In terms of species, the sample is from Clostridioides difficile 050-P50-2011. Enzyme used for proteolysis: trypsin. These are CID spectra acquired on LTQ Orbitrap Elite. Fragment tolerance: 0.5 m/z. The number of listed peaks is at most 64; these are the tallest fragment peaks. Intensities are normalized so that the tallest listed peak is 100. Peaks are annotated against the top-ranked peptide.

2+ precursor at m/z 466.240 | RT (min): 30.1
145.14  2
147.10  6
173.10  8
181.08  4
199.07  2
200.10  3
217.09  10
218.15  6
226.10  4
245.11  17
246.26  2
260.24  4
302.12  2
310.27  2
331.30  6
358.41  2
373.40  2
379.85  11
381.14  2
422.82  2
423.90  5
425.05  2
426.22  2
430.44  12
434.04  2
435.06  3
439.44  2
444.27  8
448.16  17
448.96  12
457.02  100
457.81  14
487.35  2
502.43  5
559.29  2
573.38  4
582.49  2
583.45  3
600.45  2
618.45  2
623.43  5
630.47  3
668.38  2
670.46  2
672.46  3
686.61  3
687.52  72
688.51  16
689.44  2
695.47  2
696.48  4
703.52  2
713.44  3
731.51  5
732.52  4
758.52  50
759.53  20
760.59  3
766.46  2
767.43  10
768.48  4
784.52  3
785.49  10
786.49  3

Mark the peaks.
260.24 [y2] | 373.40 [y3] | 502.43 [y4] | 630.47 [y5] | 687.52 [y6] | 245.11 [b2] | 430.44 [b4] | 559.29 [b5] | 672.46 [b6] | 785.49 [b7] | 767.43 [b7-H2O] | 217.09 [a2] | 457.02 [parent-H2O++] | 688.51 [y6 isotope] | 786.49 [b7 isotope]

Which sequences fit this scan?
DEGQEIIK
Posterior probability: 0.99
Could also be: none

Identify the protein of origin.
ATP synthase subunit b (atpF, Q180X1), residues 75 to 82.